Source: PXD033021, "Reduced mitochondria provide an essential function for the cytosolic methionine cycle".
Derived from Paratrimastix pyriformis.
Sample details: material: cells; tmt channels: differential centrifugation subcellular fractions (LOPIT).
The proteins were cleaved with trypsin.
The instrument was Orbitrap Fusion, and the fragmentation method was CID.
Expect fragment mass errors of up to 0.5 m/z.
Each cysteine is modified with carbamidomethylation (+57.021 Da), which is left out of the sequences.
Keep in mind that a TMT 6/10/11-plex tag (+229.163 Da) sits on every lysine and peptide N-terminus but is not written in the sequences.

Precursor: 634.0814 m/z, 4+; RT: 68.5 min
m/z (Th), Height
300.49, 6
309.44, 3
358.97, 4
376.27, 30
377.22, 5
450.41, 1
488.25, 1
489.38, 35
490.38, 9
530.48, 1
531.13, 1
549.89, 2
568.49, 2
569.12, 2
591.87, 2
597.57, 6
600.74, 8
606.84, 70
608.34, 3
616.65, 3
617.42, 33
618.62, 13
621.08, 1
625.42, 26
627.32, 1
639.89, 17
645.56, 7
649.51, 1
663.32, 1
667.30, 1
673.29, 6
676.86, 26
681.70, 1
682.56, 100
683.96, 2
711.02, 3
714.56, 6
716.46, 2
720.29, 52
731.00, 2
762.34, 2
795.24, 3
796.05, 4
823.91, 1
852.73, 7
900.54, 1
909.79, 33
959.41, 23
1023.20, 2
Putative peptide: GTFQVHTHCYEGGNVQLK 99%
Molecular formula: C106[13C]8H175N29[15N]2O32S
Calculated monoisotopic mass: 2532.2949 Da
Mass error: +0.6 ppm
Backbone bonds with an ion: 7 of 17
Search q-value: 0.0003
From protein: F-actin-capping protein subunit alpha (PAPYR_4139, A0ABQ8UKL0)
Measured neutral mass: 2532.296 Da
Ions assigned:
y1+: 376.27
y2+: 489.38
y3+: 617.42
y3++: 309.44
y4++: 358.97
b10++: 731.00
b11++: 795.24
b13++: 852.73
b14++: 909.79
b14+++: 606.84
b15++: 959.41
b15+++: 639.89
b16+++: 682.56
b17+++: 720.29
y1+ isotope: 377.22
y2+ isotope: 490.38
y3+ isotope: 618.62